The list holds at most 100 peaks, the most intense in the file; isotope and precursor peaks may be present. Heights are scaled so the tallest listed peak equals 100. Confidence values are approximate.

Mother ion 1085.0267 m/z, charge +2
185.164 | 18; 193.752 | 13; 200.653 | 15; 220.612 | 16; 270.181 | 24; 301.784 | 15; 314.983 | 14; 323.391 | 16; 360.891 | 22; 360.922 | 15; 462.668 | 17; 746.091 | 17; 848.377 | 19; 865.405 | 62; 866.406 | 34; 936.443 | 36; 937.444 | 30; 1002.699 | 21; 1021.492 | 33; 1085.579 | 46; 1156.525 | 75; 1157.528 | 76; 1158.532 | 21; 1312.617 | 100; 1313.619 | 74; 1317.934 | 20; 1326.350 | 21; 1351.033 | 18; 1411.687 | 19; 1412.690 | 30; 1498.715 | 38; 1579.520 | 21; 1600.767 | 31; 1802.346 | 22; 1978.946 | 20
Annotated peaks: 865.405 [y7]; 936.443 [y8]; 1156.525 [y10]; 1312.617 [y12]; 1411.687 [y13]; 1498.715 [y14]; 270.181 [b3]; 848.377 [y7-NH3]; 185.164 [a2]; 866.406 [y7 isotope]; 937.444 [y8 isotope]; 1157.528 [y10 isotope]; 1158.532 [y10 2nd isotope]; 1313.619 [y12 isotope]; 1412.690 [y13 isotope]
Best match: VIGANDTSVGVGYAPFSETER
Est. probability: 90%
Elemental formula: C94H145N25O34 | Mass error: +0.1 ppm | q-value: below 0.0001 | Protein: S-adenosylmethionine synthase, archaeal-type (CT0540, Q8KEZ2) | Location: 152-172 | Organism: Chlorobaculum tepidum | Observed mass: 2168.039 Da | Residues the ladder does not order: V1-G3, A4-T7, G10-V11, G12-Y13, P15-R21

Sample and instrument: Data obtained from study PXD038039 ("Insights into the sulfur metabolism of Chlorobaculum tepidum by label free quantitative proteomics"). The sample under study is from Chlorobaculum tepidum TLS. Peptides were produced with trypsin as the protease. Peptide fragmentation: HCD.